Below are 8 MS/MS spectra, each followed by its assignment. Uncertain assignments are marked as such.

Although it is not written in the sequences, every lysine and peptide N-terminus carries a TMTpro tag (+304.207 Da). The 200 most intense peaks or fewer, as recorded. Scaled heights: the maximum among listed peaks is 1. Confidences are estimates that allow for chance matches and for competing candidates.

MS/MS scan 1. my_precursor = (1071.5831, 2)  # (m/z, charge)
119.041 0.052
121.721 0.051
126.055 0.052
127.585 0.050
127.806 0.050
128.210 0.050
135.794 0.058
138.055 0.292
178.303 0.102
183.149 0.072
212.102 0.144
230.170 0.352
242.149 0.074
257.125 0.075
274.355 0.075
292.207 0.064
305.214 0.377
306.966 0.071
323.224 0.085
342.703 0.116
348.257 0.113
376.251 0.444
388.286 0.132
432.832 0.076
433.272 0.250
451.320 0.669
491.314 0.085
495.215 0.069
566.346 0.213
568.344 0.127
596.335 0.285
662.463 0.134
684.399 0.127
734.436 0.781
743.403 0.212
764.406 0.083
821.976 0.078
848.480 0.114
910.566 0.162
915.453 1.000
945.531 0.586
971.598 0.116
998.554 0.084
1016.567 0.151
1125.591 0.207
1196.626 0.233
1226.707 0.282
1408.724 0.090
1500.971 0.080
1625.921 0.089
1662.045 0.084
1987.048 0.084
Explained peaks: 451.320: y(1)+, 566.346: y(2)+, 734.436: y(4)+, 848.480: y(5)+, 945.531: y(6)+, 1016.567: y(7)+, 1226.707: y(9)+, 376.251: b(1)+, 433.272: b(2)+, 596.335: b(3)+, 743.403: b(4)+, 915.453: b(6)+, 1125.591: b(8)+, 1196.626: b(9)+, 998.554: y(7)-H2O+, 764.406: y(12)-H2O++, 348.257: a(1)+, 568.344: a(3)+, 212.102: int(PN), 305.214: cleaved tag
Interpretation: AGYFGDPLAPNPADK via the M+1 peak (99%)
PTMs: only the fixed ones
Bond coverage: 11 of 14
From protein: Laminin subunit gamma-2 (Lamc2, Q61092)
Protein's organism: Mus musculus
Precursor neutral mass: 2141.152 Da (M+1 peak)

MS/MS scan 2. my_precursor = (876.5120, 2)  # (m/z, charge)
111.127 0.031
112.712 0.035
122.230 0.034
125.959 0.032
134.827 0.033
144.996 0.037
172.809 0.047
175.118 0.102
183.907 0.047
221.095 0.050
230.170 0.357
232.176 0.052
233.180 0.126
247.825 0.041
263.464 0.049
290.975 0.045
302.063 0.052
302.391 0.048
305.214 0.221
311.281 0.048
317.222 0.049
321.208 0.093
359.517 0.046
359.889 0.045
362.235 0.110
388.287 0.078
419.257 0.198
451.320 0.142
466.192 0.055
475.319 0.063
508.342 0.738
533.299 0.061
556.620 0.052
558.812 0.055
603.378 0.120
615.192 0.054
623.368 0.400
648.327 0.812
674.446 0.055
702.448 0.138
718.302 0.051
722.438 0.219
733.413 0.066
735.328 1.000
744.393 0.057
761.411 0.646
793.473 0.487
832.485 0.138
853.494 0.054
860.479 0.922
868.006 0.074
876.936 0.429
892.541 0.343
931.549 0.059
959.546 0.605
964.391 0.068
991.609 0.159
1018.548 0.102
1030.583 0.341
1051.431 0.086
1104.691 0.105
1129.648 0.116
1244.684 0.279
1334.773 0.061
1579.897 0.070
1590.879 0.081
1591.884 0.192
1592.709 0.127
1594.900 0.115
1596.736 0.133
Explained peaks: 451.320: y(1)+, 508.342: y(2)+, 623.368: y(3)+, 722.438: y(4)+, 793.473: y(5)+, 892.541: y(6)+, 991.609: y(7)+, 1104.691: y(8)+, 419.257: b(1)+, 533.299: b(2)+, 648.327: b(3)+, 761.411: b(4)+, 860.479: b(5)+, 959.546: b(6)+, 1030.583: b(7)+, 1129.648: b(8)+, 1244.684: b(9)+, 733.413: a(4)+, 832.485: a(5)+, 931.549: a(6)+, 305.214: cleaved tag
Interpretation: NNDLVVAVN[+0.9840]GK (99%)
PTMs: deamidation on N9
Bond coverage: 10 of 10
From protein: Na(+)/H(+) exchange regulatory cofactor NHE-RF3 (Pdzk1, Q9JIL4)
Protein's organism: Mus musculus
Precursor neutral mass: 1751.009 Da

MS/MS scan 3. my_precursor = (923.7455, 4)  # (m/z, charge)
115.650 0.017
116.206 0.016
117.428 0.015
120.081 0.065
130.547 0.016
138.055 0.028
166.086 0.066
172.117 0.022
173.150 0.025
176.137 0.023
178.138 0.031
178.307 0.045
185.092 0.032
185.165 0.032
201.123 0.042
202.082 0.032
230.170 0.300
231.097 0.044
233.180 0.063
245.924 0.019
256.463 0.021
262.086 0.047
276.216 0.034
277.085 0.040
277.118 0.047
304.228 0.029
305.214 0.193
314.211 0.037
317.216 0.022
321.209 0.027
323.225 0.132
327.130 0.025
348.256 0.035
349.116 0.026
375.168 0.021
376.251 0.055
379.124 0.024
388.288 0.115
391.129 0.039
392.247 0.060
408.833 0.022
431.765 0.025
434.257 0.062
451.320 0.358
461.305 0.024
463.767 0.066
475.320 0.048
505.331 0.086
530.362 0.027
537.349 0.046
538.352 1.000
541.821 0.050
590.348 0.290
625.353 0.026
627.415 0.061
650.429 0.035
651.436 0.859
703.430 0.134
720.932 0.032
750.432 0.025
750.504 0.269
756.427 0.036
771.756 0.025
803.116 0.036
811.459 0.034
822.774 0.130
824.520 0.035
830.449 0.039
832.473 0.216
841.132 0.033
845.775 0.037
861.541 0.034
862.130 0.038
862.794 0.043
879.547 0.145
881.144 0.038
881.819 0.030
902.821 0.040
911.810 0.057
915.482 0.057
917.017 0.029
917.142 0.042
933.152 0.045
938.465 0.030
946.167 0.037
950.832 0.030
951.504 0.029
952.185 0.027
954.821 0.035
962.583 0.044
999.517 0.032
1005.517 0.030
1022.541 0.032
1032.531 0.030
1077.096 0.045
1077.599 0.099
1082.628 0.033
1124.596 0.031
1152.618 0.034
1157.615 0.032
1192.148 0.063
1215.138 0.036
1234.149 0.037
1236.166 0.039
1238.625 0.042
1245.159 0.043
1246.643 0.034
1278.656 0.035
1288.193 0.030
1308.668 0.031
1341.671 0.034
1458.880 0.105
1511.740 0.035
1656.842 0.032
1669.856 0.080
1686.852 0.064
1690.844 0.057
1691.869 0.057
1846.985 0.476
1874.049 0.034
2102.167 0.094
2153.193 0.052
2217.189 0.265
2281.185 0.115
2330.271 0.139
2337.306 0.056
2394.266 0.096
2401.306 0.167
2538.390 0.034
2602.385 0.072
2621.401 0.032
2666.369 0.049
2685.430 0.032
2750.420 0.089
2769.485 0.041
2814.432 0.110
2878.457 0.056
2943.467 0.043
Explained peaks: 451.320: y(1)+, 538.352: y(2)+, 651.436: y(3)+, 750.504: y(4)+, 879.547: y(5)+, 434.257: b(1)+, 1082.628: b(4)+, 541.821: b(4)++, 2281.185: b(11)+, 2394.266: b(12)+, 2666.369: b(15)+, 317.216: y(3)-H2O++, 861.541: y(5)-H2O+, 431.765: y(5)-NH3++, 962.583: y(6)-CH4SO+, 1215.138: y(16)-H2O++, 2878.457: b(17)-CH4SO+, 349.116: int(SNM[+15.9949]), 391.129: int(NM[+15.9949]E), 305.214: cleaved tag
Interpretation: EKSEM[+31.9898]KMEIDDLASNM[+15.9949]EVISK (40%); EKSEMKM[+31.9898]EIDDLASNM[+15.9949]EVISK (35%); EKSEM[+31.9898]KM[+15.9949]EIDDLASNMEVISK (10%)
Same sequence; the site is what is uncertain.
From protein: Myosin-1 (Myh1, Q5SX40)
Protein's organism: Mus musculus
Precursor neutral mass: 3690.953 Da

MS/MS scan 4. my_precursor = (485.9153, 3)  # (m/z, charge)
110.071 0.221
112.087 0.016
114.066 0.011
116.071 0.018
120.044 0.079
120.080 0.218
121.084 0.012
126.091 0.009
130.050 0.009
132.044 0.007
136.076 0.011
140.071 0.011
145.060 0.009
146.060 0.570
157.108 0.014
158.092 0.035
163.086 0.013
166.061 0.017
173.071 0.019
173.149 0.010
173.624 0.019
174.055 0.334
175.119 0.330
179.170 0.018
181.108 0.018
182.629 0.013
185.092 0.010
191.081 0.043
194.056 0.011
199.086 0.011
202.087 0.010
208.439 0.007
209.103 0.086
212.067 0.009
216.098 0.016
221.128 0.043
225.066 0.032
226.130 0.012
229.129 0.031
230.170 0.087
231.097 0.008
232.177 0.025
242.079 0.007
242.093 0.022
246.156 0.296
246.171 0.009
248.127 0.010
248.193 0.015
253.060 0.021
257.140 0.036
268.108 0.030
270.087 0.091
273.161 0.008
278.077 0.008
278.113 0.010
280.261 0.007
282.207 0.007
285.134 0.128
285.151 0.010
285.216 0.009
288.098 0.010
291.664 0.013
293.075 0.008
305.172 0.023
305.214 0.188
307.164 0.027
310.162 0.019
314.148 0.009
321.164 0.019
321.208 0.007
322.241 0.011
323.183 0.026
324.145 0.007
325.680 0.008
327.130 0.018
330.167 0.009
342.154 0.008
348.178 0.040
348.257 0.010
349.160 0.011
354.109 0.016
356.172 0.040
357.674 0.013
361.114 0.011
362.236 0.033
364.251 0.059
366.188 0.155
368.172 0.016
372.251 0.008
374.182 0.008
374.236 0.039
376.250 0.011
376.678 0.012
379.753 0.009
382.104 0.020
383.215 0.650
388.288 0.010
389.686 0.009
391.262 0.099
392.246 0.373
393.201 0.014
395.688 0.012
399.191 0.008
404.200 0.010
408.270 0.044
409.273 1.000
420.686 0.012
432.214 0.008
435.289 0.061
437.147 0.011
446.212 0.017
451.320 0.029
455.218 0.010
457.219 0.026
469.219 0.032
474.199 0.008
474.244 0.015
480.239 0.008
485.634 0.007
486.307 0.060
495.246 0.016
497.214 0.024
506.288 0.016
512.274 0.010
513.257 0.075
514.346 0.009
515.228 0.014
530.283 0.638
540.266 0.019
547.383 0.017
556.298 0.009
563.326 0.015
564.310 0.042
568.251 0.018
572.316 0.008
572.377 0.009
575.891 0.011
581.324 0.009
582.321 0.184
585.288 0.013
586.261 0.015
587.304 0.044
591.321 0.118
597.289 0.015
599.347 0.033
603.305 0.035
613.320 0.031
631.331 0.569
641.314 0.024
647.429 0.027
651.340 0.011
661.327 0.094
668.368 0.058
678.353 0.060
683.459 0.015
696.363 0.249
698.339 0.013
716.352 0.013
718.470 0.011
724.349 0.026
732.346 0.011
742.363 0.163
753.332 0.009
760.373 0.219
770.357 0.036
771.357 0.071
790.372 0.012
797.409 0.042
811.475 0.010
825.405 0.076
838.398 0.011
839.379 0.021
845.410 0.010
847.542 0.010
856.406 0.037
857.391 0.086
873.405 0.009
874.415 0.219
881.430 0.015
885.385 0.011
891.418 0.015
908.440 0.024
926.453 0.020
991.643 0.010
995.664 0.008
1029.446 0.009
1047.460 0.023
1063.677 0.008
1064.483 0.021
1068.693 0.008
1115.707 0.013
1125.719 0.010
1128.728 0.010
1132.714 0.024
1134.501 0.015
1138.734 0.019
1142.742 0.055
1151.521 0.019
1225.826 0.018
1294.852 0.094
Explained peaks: 175.119: y(1)+, 246.156: y(2)+, 383.215: y(3)+, 530.283: y(4)+, 631.331: y(5)+, 760.373: y(6)+, 874.415: y(7)+, 1064.483: y(8)+, 392.246: b(1)+, 582.321: b(2)+, 696.363: b(3)+, 825.405: b(4)+, 926.453: b(5)+, 641.314: b(8)++, 157.108: y(1)-H2O+, 158.092: y(1)-NH3+, 229.129: y(2)-NH3+, 366.188: y(3)-NH3+, 512.274: y(4)-H2O+, 513.257: y(4)-NH3+, 613.320: y(5)-H2O+, 307.164: y(5)-H2O++, 742.363: y(6)-H2O+, 856.406: y(7)-H2O+, 857.391: y(7)-NH3+, 1047.460: y(8)-NH3+, 564.310: b(2)-H2O+, 678.353: b(3)-H2O+, 908.440: b(5)-H2O+, 364.251: a(1)+, 668.368: a(3)+, 797.409: a(4)+, 480.239: prec-NH3+++, 181.108: int(HA-CO), 209.103: int(HA), 231.097: int(ET), 257.140: int(FH-CO), 285.134: int(FH), 356.172: int(FHA), 457.219: int(TFHA), 515.228: int(ETFH), 110.071: immonium H, 112.087: immonium R-NH3, 120.080: immonium F, 305.214: cleaved tag, 121.084: immonium F 13C
Interpretation: SW[+3.9949]NETFHAR (90%)
PTMs: oxidation to kynurenine on W2
Bond coverage: 8 of 8
From protein: ATP synthase peripheral stalk subunit d, mitochondrial (Atp5pd, Q9DCX2)
Protein's organism: Mus musculus
Precursor neutral mass: 1454.724 Da

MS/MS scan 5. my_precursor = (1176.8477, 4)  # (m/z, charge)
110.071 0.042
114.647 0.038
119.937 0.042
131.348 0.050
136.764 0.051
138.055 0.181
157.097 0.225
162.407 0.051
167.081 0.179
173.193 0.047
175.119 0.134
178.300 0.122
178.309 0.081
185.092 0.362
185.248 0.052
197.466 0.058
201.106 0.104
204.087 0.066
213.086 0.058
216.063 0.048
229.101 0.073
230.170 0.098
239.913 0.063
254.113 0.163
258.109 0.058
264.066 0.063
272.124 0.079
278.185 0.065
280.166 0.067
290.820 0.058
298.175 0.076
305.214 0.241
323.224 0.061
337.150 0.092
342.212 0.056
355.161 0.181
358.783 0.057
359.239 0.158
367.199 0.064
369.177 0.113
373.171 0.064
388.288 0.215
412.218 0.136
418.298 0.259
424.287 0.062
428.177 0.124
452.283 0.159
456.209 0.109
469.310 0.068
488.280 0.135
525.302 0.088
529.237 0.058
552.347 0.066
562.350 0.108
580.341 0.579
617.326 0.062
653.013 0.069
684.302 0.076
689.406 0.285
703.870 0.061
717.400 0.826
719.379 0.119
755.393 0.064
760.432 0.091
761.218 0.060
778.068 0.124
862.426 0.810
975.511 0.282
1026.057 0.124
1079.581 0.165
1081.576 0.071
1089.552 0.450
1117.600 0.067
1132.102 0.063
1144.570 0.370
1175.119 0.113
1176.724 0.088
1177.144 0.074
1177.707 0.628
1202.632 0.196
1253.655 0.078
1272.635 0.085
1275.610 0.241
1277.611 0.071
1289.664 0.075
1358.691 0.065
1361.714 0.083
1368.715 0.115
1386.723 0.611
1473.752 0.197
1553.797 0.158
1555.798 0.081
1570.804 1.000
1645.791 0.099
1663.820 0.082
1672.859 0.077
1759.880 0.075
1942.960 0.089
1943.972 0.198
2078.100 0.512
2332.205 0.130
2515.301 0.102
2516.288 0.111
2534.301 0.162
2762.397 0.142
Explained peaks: 175.119: y(1)+, 359.239: y(3)+, 488.280: y(4)+, 617.326: y(5)+, 862.426: y(8)+, 975.511: y(9)+, 1089.552: y(10)+, 1202.632: y(11)+, 1289.664: y(12)+, 1386.723: y(13)+, 1473.752: y(14)+, 1570.804: y(15)+, 1942.960: y(19)+, 452.283: b(1)+, 580.341: b(2)+, 717.400: b(3)+, 1144.570: b(7)+, 1275.610: b(8)+, 1645.791: b(11)+, 2078.100: b(12)+, 1175.119: b(15)++, 342.212: y(3)-NH3+, 1272.635: y(12)-NH3+, 1368.715: y(13)-H2O+, 2332.205: b(15)-NH3+, 2515.301: b(17)-H2O+, 424.287: a(1)+, 552.347: a(2)+, 689.406: a(3)+, 157.097: int(PS-CO), 167.081: int(PS-H2O), 185.092: int(PS), 201.106: int(PM-CO), 229.101: int(PM), 254.113: int(PSS-H2O), 258.109: int(QE), 272.124: int(PSS), 280.166: int(PSL-H2O), 298.175: int(PSL), 369.177: int(PSSP), 373.171: int(PSST), 412.218: int(PSLN), 428.177: int(PNTD), 456.209: int(PSSPS), 525.302: int(PSLNL), 562.350: int(EK), 110.071: immonium H, 305.214: cleaved tag, 1943.972: y(19)+ 13C, 2516.288: b(17)-H2O+ 13C
Interpretation: FQHPNTDMLQEKPSSPSPMPSSTPSPSLNLGSTEEAIR via the M+1 peak (99%)
PTMs: only the fixed ones
Bond coverage: 21 of 37
From protein: Caveolae-associated protein 2 (Cavin2, Q63918)
Protein's organism: Mus musculus
Precursor neutral mass: 4703.362 Da (M+1 peak)

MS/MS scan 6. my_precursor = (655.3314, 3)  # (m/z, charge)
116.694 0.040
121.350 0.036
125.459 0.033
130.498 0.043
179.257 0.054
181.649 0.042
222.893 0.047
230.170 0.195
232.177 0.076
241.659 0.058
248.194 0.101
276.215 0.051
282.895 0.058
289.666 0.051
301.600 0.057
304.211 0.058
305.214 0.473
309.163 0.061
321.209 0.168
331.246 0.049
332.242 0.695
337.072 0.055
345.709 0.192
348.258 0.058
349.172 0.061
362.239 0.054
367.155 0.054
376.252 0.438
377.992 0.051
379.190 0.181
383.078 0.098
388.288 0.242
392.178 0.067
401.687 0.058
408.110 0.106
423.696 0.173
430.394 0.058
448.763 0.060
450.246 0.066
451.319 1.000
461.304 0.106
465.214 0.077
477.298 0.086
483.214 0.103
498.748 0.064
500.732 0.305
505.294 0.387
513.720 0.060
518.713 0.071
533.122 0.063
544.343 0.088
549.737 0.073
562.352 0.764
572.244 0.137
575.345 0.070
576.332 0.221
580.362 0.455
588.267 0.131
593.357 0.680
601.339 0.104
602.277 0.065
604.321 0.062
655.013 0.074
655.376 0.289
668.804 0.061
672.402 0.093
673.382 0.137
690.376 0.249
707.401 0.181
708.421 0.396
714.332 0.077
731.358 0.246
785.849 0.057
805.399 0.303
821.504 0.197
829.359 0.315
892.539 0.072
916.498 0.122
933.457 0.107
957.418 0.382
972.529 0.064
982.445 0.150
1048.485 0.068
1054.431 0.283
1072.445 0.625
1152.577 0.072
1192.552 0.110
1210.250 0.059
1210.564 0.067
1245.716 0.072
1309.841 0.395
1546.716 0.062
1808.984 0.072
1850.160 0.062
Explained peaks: 451.319: y(1)+, 580.362: y(2)+, 708.421: y(3)+, 821.504: y(4)+, 892.539: y(5)+, 376.252: b(1)+, 505.294: b(2)+, 576.332: b(3)+, 690.376: b(4)+, 829.359: b(5)+, 957.418: b(6)+, 1072.445: b(7)+, 562.352: y(2)-H2O+, 345.709: y(3)-H2O++, 1054.431: b(7)-H2O+, 348.258: a(1)+, 477.298: a(2)+, 383.078: int(D[+23.9581]QD), 305.214: cleaved tag
Interpretation: AEANDQDAIQEK with an aluminium ion in place of three protons (+23.958 Da) (unlocalised) (90%)
From protein: Myotilin (Myot, Q9JIF9)
Protein's organism: Mus musculus
Precursor neutral mass: 1962.972 Da

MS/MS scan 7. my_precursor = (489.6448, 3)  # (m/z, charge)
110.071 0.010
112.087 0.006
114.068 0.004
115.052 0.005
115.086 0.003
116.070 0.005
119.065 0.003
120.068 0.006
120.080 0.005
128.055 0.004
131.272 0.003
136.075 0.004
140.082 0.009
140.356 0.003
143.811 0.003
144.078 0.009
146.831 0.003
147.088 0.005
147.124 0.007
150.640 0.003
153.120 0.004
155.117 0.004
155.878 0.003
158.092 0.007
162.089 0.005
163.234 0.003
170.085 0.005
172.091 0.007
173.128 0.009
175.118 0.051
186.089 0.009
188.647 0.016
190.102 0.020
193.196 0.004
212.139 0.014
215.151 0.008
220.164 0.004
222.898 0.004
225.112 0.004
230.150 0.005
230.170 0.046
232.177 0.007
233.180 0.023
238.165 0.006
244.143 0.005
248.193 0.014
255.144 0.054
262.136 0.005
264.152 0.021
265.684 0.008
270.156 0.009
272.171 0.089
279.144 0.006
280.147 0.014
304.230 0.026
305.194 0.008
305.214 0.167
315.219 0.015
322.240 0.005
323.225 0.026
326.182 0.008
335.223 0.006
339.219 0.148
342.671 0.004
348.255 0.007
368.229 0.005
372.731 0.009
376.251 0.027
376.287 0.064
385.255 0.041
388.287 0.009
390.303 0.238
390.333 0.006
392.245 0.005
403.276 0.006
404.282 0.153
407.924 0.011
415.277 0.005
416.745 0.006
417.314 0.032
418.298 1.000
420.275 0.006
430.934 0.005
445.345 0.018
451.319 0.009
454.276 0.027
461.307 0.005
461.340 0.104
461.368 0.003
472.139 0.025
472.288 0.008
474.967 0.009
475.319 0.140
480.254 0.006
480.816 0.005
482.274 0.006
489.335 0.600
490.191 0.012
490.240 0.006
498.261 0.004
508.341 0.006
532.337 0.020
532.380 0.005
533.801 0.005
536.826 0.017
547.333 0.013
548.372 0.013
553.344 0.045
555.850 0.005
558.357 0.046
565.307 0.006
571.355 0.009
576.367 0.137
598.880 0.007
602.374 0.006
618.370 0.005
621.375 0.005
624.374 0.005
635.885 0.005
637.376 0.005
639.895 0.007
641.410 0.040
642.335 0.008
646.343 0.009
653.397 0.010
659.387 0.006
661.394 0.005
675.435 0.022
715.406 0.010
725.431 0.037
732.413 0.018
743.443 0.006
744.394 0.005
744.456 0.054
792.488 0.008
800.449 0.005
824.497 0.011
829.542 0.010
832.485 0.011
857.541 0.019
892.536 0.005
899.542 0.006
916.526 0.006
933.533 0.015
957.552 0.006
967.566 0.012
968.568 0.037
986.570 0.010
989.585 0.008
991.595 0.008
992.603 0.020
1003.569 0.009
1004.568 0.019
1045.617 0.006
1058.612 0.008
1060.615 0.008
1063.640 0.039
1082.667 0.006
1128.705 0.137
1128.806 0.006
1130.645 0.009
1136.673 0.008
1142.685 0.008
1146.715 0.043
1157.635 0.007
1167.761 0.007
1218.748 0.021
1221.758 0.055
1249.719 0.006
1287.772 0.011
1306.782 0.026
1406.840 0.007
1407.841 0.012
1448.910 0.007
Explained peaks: no ion series assigned
Interpretation: none found
Precursor neutral mass: 1465.913 Da

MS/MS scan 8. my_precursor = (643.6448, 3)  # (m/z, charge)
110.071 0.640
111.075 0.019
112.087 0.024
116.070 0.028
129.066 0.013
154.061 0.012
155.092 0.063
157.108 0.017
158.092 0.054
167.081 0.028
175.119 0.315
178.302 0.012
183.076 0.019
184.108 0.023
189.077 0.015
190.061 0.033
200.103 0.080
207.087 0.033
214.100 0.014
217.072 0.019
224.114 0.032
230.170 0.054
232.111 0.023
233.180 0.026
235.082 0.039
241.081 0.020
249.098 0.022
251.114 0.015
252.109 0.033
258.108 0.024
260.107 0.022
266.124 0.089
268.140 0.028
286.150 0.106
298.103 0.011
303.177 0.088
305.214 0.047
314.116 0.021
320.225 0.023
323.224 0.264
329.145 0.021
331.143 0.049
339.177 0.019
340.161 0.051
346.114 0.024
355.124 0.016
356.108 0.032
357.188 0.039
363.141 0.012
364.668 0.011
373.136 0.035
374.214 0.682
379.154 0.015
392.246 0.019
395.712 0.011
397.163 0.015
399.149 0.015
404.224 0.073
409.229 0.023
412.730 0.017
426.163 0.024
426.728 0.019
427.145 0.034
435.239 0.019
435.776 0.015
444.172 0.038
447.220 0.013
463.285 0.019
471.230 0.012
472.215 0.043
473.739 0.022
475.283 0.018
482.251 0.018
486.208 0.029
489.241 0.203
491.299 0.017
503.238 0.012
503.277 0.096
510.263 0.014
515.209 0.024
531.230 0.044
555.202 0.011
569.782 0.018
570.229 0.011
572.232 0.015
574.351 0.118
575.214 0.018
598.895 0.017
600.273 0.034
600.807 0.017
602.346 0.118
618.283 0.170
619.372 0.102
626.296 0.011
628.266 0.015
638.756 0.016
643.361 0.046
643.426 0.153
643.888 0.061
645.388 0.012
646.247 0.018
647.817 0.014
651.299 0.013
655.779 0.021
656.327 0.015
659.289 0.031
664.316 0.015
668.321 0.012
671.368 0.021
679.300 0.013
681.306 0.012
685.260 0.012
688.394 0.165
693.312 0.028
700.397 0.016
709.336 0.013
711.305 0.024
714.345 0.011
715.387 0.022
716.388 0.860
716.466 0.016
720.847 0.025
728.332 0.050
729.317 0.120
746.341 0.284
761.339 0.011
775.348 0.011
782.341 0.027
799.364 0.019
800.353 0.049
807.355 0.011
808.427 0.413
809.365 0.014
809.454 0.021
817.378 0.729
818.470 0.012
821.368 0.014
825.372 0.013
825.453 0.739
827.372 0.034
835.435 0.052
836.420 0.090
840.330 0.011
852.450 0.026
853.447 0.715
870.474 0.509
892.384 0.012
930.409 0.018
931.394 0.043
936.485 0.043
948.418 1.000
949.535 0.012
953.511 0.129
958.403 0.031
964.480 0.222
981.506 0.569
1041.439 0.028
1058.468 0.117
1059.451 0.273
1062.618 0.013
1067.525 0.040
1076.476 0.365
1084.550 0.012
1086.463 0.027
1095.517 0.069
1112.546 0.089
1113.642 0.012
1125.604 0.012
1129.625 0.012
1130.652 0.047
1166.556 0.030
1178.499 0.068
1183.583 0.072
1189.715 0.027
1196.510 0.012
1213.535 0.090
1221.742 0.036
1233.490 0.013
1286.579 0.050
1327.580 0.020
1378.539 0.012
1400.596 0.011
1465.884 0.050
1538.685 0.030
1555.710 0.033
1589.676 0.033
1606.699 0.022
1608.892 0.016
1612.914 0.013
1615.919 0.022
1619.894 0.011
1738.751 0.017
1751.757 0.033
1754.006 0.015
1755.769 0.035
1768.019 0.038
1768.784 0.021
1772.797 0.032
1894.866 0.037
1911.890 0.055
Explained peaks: 175.119: y(1)+, 303.177: y(2)+, 374.214: y(3)+, 489.241: y(4)+, 618.283: y(5)+, 746.341: y(6)+, 817.378: y(7)+, 948.418: y(8)+, 1076.476: y(9)+, 1213.535: y(10)+, 655.779: y(11)++, 619.372: b(3)+, 716.388: b(4)+, 853.447: b(5)+, 981.506: b(6)+, 1112.546: b(7)+, 1183.583: b(8)+, 656.327: b(9)++, 720.847: b(10)++, 1555.710: b(11)+, 157.108: y(1)-H2O+, 158.092: y(1)-NH3+, 286.150: y(2)-NH3+, 357.188: y(3)-NH3+, 471.230: y(4)-H2O+, 472.215: y(4)-NH3+, 600.273: y(5)-H2O+, 728.332: y(6)-H2O+, 729.317: y(6)-NH3+, 364.668: y(6)-H2O++, 799.364: y(7)-H2O+, 800.353: y(7)-NH3+, 930.409: y(8)-H2O+, 931.394: y(8)-NH3+, 1058.468: y(9)-H2O+, 1059.451: y(9)-NH3+, 1196.510: y(10)-NH3+, 503.277: b(2)-NH3+, 602.346: b(3)-NH3+, 835.435: b(5)-H2O+, 836.420: b(5)-NH3+, 964.480: b(6)-NH3+, 482.251: b(6)-H2O++, 1095.517: b(7)-NH3+, 1166.556: b(8)-NH3+, 647.817: b(9)-NH3++, 1538.685: b(11)-NH3+, 688.394: a(4)+, 825.453: a(5)+, 953.511: a(6)+, 1084.550: a(7)+, 200.103: int(AQ), 207.087: int(N[-17.0265]H-CO), 232.111: int(QM-CO), 235.082: int(N[-17.0265]H), 258.108: int(QE), 260.107: int(QM), 266.124: int(HQ), 329.145: int(AQE), 331.143: int(QMA), 355.124: int(QED-H2O), 363.141: int(N[-17.0265]HQ), 373.136: int(QED), 397.163: int(HQM), 444.172: int(AQED), 110.071: immonium H, 112.087: immonium R-NH3, 305.214: cleaved tag, 111.075: immonium H 13C
Interpretation: QSVN[-17.0265]HQMAQEDAQR (50%); Q[-17.0265]SVNHQMAQEDAQR (25%)
Same sequence; the site is what is uncertain.
Precursor neutral mass: 1927.913 Da

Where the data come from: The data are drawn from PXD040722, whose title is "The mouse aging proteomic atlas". Sample source (organism): Mus musculus. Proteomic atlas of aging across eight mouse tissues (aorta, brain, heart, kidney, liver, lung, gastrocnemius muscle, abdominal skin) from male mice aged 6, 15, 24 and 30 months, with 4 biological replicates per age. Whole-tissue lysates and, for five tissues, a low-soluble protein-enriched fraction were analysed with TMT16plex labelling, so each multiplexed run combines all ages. Tissue pulverised in liquid nitrogen; whole-tissue lysate in Laemmli buffer or low-soluble fraction after SDS/water washes; S-Trap trypsin digestion, TMT16plex labelling, high-pH RP fractionation; nano-LC C18 on Orbitrap Fusion Lumos, positive DDA. Protease: trypsin. Instrument used: Orbitrap Fusion Lumos.